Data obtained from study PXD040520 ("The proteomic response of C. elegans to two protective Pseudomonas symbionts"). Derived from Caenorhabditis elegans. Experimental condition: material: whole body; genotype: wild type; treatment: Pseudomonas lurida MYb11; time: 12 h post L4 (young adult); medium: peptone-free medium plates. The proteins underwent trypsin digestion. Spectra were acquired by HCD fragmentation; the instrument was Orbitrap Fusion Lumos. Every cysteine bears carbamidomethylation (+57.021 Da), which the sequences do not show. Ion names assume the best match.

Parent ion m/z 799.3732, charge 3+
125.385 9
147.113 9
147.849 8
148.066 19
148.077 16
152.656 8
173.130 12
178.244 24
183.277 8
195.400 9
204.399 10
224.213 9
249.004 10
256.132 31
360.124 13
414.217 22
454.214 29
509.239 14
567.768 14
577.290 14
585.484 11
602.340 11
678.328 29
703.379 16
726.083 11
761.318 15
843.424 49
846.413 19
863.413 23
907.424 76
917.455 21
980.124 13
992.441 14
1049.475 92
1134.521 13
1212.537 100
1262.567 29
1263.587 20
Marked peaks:
147.113 → y1 +K
907.424 → y8
454.214 → y8++
567.768 → y10++ +VQ
1263.587 → y11 +E
414.217 → b3 +YLH
678.328 → b5 +YT
846.413 → b7 +PA
917.455 → b8 +A
1262.567 → b11 +DTE
843.424 → y8-CH4SO
509.239 → y9-H2O++
360.124 → PM[Oxidation]D internal
Best match: YLHYTPAADTEVQPM[Oxidation]DTSNVK
Match confidence: probable
Modifications: oxidation on M15; Theoretical neutral mass: 2395.1002 Da; Explained intensity: 40%; Backbone bonds with an ion: 8 of 20; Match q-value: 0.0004; Observed mass: 2395.098 Da; Residues whose order the peaks leave open: Y1-H3, Y4-T5, P6-A7, D9-T10, V12-Q13, P14-V20